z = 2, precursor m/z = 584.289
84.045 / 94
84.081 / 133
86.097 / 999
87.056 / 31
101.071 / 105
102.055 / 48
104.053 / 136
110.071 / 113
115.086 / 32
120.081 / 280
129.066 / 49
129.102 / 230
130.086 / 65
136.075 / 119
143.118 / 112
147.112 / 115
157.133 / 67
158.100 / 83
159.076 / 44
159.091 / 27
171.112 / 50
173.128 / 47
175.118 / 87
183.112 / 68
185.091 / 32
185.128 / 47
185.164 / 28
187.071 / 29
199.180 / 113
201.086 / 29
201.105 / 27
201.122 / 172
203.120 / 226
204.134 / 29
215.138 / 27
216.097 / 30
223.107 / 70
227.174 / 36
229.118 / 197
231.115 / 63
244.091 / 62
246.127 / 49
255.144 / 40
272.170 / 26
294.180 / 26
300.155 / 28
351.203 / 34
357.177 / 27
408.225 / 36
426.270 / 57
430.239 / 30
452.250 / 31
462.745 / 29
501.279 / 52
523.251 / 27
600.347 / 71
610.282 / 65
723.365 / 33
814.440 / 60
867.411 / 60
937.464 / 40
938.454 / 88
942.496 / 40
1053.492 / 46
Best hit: MVEAADVTFGK
Estimated probability: 99%
Other possibilities: nothing close
Chemical formula: C51H82N12O17S | Theoretical neutral mass: 1166.5642 Da | Matched intensity: 28% | Cleavages seen: 5 of 10 | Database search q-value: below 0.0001 | Source protein: Plasma membrane ATPase (PANT1444_LOCUS19068, A0A7S0I0Q1) | Position in protein: 462-472 | Species: Phaeocystis antarctica | Measured neutral mass: 1166.563 Da
Peak annotations: 84.045 imm(E-H2O) | 84.081 imm(K-NH3) | 102.055 imm(E) | 104.053 imm(M) | 120.081 imm(F) | 129.102 y1-H2O | 130.086 y1-NH3 | 147.112 y1 | 203.120 a2 | 204.134 y2 | 231.115 b2 | 351.203 y3 | 452.250 y4 | 937.464 y9

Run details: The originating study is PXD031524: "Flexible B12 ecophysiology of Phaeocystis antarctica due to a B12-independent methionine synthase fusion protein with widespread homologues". The sample comes from Phaeocystis antarctica. The study examines how the Antarctic haptophyte Phaeocystis antarctica responds to a matrix of iron and vitamin B12 conditions, testing whether it requires B12. Cultures were analysed by label-free shotgun proteomics with proteogenomics, which detected a B12-independent methionine synthase fusion protein (MetE-fusion). The enzyme used for digestion was trypsin. Tandem mass spectra were obtained on Q Exactive.